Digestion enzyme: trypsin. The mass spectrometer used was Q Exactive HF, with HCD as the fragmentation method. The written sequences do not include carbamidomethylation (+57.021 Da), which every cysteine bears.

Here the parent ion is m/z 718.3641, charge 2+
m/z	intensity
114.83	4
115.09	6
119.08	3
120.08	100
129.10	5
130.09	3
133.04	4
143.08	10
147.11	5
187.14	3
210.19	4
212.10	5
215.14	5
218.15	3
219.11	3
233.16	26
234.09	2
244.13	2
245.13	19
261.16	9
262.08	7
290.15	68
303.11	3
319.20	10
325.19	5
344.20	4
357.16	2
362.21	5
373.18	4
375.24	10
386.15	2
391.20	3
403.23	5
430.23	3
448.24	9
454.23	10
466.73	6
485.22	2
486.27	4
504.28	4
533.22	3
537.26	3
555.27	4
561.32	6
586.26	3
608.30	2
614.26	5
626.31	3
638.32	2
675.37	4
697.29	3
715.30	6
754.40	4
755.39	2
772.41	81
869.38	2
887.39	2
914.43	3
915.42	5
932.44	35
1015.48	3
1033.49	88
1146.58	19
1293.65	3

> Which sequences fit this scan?
AAFITCPNLETAK
Estimated confidence: 99%

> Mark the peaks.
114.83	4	n/a
115.09	6	a2
119.08	3	n/a
120.08	100	imm F
129.10	5	y1-H2O
130.09	3	y1-NH3
133.04	4	imm C(cam)
143.08	10	b2
147.11	5	y1
187.14	3	int. IT-CO
210.19	4	n/a
212.10	5	int. PN
215.14	5	int. IT
218.15	3	y2
219.11	3	int. AF
233.16	26	int. FI-CO
234.09	2	int. TC-CO
244.13	2	n/a
245.13	19	n/a
261.16	9	int. FI
262.08	7	int. TC
290.15	68	b3
303.11	3	n/a
319.20	10	y3
325.19	5	int. PNL
344.20	4	int. FIT-H2O
357.16	2	n/a
362.21	5	int. FIT
373.18	4	n/a
375.24	10	a4
386.15	2	n/a
391.20	3	n/a
403.23	5	b4
430.23	3	y4-H2O
448.24	9	y4
454.23	10	int. PNLE
466.73	6	y8²⁺
485.22	2	int. CPNL
486.27	4	b5-H2O
504.28	4	b5
533.22	3	n/a
537.26	3	n/a
555.27	4	int. PNLET
561.32	6	y5
586.26	3	n/a
608.30	2	n/a
614.26	5	n/a
626.31	3	int. PNLETA
638.32	2	y11-H2O²⁺
675.37	4	y6
697.29	3	n/a
715.30	6	n/a
754.40	4	y7-H2O
755.39	2	y7-NH3
772.41	81	y7
869.38	2	n/a
887.39	2	n/a
914.43	3	y8-H2O
915.42	5	y8-NH3
932.44	35	y8
1015.48	3	y9-H2O
1033.49	88	y9
1146.58	19	y10
1293.65	3	y11

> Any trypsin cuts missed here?
Missed sites: 0.

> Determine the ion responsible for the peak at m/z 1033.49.
m/z 1033.49 is y9: the last 9 residues (TCPNLETAK), charge 1+.

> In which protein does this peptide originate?
Protein CutA homolog (LOC116297729, A0A6P8I2X6, Actinia tenebrosa), residues 35 to 47.

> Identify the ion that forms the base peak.
m/z 120.08 is assigned as imm F, that is, the immonium ion of phenylalanine.